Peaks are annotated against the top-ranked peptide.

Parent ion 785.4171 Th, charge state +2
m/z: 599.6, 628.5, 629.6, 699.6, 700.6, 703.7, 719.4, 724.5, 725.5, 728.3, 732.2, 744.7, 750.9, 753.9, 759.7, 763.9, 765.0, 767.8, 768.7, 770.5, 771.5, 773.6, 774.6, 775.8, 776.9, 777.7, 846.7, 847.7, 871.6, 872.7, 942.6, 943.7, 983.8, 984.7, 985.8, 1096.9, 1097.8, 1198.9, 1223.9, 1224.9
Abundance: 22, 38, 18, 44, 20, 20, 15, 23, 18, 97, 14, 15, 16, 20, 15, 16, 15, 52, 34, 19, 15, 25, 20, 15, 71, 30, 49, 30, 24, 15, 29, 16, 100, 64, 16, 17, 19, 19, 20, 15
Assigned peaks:
628.5	y6
699.6	y7 +A
846.7	y8 +F
983.8	y9 +H
599.6	y11^2 +TI
728.3	y14^2 +GTV
724.5	b7
871.6	b8 +F
942.6	b9 +A
1223.9	b12 +PAI
776.9	prec-H2O^2
629.6	y6 iso1
700.6	y7 iso1
847.7	y8 iso1
872.7	b8 iso1
943.7	b9 iso1
984.7	y9 iso1
1224.9	b12 iso1
Ranked matches:
* DGTVTIHFAPAIAEK (very strong, 99%)
Theoretical neutral mass: 1568.8199 Da; Order not fixed by the main ion series: G2-V4, T5-I6, P10-I12, A13-K15

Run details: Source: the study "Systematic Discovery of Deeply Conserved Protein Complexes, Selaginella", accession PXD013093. Biological source: Selaginella moellendorffii. Sample conditions: run type: fraction series; material: green tissue; extract: native protein extract, size exclusion chromatography; fraction: SEC fraction 20. The digestion used trypsin. MS used: Orbitrap Fusion Lumos. Fragments were measured at unit resolution, so match them within 0.5 m/z.